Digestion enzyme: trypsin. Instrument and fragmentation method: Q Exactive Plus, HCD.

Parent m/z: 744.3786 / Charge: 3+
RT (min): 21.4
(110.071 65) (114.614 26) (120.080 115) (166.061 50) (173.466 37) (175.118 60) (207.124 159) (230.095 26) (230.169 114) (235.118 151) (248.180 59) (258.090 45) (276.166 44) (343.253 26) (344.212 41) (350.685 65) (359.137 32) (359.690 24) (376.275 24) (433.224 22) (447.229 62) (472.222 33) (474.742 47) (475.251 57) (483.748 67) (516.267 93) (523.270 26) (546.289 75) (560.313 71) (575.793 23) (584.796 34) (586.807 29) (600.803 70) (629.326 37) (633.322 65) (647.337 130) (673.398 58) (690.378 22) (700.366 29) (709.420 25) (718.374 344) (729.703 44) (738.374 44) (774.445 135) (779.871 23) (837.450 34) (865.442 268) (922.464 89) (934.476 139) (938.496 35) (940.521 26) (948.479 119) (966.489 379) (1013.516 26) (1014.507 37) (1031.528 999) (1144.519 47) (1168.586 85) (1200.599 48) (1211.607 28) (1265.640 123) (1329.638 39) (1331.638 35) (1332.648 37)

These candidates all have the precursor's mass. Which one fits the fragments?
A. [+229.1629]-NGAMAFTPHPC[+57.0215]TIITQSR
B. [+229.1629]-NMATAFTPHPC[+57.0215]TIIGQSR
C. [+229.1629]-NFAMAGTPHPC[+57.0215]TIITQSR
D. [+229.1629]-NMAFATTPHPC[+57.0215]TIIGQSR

[+229.1629]-NMATAFTPHPC[+57.0215]TIIGQSR, labeled B. Matching the b and y ions to the spectrum gives 3 for A, 22 for B, 3 for C and 20 for D.

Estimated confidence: 99%
Identified fragments: y(1) (175.12) | y(4) (447.23) | y(5) (560.31) | y(6) (673.40) | y(7) (774.45) | y(8) (934.48) | y(9) (1031.53) | y(9)^2 (516.27) | y(10) (1168.59) | y(10)^2 (584.80) | y(11) (1265.64) | y(11)^2 (633.32) | b(1) (344.21) | b(2) (475.25) | b(3) (546.29) | b(4) (647.34) | b(5) (718.37) | b(6) (865.44) | b(7) (966.49) | b(9) (1200.60) | b(9)^2 (600.80) | b(12)^2 (779.87) | y(9)-H2O (1013.52) | y(9)-NH3 (1014.51) | y(10)-H2O^2 (575.79) | b(4)-H2O (629.33) | b(5)-H2O (700.37) | b(7)-H2O (948.48) | a(5) (690.38) | a(6) (837.45) | a(7) (938.50) | precursor-H2O^3 (738.37) | internal PH-CO (207.12) | internal PC[+57.0215]-CO (230.10) | internal PH (235.12) | internal PC[+57.0215] (258.09) | internal PC[+57.0215]T (359.14) | internal PC[+57.0215]TI (472.22) | imm. H (110.07) | imm. F (120.08) | cleaved tag (230.17)